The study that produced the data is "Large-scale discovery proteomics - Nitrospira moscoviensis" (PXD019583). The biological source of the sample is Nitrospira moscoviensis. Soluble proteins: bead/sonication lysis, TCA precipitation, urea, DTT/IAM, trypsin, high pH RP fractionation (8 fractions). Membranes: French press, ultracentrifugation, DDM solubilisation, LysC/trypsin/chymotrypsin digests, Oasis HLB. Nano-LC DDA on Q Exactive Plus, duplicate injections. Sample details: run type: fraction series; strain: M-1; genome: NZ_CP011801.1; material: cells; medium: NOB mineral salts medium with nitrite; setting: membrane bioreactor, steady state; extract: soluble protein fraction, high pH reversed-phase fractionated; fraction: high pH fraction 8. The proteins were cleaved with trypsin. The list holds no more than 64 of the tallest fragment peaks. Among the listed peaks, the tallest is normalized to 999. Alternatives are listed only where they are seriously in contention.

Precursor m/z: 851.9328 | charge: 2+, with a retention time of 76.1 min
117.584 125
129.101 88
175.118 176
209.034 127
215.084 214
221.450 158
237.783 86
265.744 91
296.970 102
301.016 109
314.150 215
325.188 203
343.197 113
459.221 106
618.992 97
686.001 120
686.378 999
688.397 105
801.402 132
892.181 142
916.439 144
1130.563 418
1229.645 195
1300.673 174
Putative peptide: MTVAAVTLDDPLTAER
Estimated probability: 90%
Other contenders: none found
Molecular formula: C72H123N19O26S | Theoretical neutral mass: 1701.8607 Da | Precursor mass error: -5.7 ppm | Intensity explained: 65% | Backbone bonds with an ion: 7 of 15 | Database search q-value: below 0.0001 | From protein: Pyruvate decarboxylase (cfp, A0A0K2GF34) | Protein positions: 130-145 | Residues the ladder does not order: M1-A4, T7-L8, P11-E15
Peaks accounted for: y1 at 175.118; b2-H2O at 215.084; b3-H2O at 314.150; TVAA internal at 343.197; y4-NH3 at 459.221; y6 at 686.378; y7 at 801.402; y8 at 916.439; y10 at 1130.563; y11 at 1229.645; y12 at 1300.673